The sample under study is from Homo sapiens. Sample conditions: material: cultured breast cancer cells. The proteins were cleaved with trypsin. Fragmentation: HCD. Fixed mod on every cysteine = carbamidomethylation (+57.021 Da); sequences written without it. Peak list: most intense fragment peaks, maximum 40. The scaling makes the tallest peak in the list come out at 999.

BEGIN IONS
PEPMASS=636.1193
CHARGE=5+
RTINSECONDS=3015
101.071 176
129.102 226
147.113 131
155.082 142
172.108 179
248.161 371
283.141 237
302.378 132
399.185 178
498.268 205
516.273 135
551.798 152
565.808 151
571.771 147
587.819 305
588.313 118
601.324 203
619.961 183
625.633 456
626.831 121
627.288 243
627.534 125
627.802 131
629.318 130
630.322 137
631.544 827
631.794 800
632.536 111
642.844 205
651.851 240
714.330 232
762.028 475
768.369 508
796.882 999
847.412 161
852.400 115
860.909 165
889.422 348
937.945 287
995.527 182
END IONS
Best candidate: DKDGSKVTTVVATPGQGPDRPQEVSYTDTK - 0.90
Mods: none
Chemical formula: C134H218N38O51
Precursor error: -1.0 ppm
Explained intensity: 51%
Backbone bonds with an ion: 11 of 29
From protein: Glycogen synthase kinase-3 beta (GSK3B, P49841)
Location: 31-60
Organism: Homo sapiens
Neutral mass: 3175.560 Da
Fragment ions: y14++ = 796.882; y13++ = 768.369; y17+++ = 625.633; y2+ = 248.161; y16++ = 889.422; y17++ = 937.945; b13++ = 651.851; int(PGQ) = 283.141; y6+ = 714.330; y1-H2O+ = 129.102; b13-H2O++ = 642.844; b12++ = 601.324; imm Q = 101.071; y15++ = 860.909; b11++ = 565.808; int(PG) = 155.082; b10++ = 516.273; y1+ = 147.113; y15-NH3++ = 852.400